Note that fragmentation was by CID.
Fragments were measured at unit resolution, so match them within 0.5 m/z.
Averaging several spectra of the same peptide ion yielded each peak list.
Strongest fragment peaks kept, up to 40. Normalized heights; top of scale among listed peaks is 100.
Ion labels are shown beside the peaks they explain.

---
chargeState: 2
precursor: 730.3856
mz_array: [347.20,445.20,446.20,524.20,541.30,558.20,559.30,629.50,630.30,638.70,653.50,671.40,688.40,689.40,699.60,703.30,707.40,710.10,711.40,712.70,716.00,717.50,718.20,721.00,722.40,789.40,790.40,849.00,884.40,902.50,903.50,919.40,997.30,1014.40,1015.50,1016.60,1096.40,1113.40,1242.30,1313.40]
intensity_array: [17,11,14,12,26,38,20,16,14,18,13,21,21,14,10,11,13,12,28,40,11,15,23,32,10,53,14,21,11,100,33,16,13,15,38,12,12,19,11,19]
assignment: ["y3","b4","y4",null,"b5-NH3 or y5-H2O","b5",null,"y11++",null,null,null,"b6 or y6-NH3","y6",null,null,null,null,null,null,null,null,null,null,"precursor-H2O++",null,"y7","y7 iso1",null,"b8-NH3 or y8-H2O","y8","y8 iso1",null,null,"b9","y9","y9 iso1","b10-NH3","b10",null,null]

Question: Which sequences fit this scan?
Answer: SDNQILTEIVEAK - 99%

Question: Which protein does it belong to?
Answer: Protein O-GlcNAcase (Oga, Q8VIJ5), residues 479 to 491.

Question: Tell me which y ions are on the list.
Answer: y3, y4, y6, y7, y8, y9 and y11.

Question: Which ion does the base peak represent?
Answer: The m/z 902.50 peak is y8, meaning the last 8 residues (LTEIVEAK), charge 1+.